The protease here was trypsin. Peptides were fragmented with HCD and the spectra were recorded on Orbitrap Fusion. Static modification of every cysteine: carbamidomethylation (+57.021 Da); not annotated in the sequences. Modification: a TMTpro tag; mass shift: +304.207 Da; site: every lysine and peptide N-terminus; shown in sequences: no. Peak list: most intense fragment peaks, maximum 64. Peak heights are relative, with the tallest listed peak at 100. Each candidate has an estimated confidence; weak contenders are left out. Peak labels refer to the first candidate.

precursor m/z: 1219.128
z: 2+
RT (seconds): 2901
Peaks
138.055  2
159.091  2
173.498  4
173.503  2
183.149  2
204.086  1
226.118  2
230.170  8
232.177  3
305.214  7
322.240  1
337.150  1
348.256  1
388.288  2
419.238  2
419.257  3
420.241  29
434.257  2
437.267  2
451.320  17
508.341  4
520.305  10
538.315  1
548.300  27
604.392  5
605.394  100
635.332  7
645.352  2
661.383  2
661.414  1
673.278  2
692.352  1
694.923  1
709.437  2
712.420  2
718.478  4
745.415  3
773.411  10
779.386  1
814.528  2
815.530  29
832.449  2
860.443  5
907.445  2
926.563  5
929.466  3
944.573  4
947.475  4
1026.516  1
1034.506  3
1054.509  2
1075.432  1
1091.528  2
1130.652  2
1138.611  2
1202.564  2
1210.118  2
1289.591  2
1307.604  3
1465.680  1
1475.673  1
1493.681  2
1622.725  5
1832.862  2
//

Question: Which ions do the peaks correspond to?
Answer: Imm-W (159.091), internal QP (226.118), tag ion (305.214), b1 (420.241), y1 (451.320), y2 (508.341), a2 (520.305), b2 (548.300), y3 (605.394), b3 (645.352), y4 (718.478), a4 (745.415), b4 (773.411), y5 (815.530), a5 (832.449), b5 (860.443), y6-H2O (926.563), b6-H2O (929.466), y6 (944.573), b6 (947.475), b7 (1034.506), b8 (1091.528), y7 (1130.652), b9-H2O (1202.564), p-H2O 2+ (1210.118), b10-H2O (1289.591), b10 (1307.604), a11 (1465.680), b11-H2O (1475.673), b11 (1493.681), b12 (1622.725), b14 (1832.862)

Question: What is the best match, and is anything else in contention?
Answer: DQPQSSSGESWEPLPGK
Estimated probability: 0.99
Next best: -

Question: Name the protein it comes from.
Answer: RING-type E3 ubiquitin transferase (Pja1, A0A8I6AEG5), residues 373 to 389.

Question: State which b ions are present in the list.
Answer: b1, b2, b3, b4, b5, b6, b7, b8, b10, b11, b12 and b14.

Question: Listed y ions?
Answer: y1, y2, y3, y4, y5, y6 and y7.

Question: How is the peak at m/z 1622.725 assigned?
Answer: m/z: 1622.725 | Ion: b12 | Description: the first 12 residues (DQPQSSSGESWE), charge 1+